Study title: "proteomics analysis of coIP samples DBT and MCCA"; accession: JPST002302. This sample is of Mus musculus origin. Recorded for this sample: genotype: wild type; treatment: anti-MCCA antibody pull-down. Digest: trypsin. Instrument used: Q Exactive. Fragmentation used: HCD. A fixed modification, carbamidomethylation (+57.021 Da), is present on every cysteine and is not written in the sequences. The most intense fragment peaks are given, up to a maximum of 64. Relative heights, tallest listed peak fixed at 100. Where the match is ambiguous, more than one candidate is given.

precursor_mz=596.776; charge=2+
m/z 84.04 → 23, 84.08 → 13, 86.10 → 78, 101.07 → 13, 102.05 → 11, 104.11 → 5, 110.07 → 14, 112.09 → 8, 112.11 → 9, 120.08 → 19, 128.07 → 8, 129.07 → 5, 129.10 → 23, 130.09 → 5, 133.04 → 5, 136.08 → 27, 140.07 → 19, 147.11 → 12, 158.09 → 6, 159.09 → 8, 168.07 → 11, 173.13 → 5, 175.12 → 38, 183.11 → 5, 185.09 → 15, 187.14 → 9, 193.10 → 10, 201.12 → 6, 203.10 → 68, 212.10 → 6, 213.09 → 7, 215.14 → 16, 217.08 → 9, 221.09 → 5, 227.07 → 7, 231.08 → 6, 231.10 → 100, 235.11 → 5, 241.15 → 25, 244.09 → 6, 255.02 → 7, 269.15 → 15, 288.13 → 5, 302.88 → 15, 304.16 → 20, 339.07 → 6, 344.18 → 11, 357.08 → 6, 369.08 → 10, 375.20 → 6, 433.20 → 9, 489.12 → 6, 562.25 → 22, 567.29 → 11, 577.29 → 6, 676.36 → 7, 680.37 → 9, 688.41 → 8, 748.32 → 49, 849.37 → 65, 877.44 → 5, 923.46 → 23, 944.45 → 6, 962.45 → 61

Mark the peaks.
175.12 = y1 +R; 304.16 = y2 +E; 433.20 = y3 +E; 562.25 = y4 +E; 748.32 = y5 +W; 849.37 = y6 +T; 962.45 = y7 +L; 231.10 = b2 +TE; 344.18 = b3 +L; 158.09 = y1-NH3; 944.45 = y7-H2O; 213.09 = b2-H2O; 203.10 = a2; 187.14 = internal-LT-CO; 215.14 = internal-LT; 288.13 = internal-TW; 84.04 = imm(E-H2O); 86.10 = imm(L/I); 102.05 = imm(E); 112.09 = imm(R-NH3); 159.09 = imm(W)

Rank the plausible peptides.
TELTWEEER - confident

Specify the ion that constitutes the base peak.
m/z 231.10 is assigned as b2, that is, the first 2 residues (TE), charge 1+.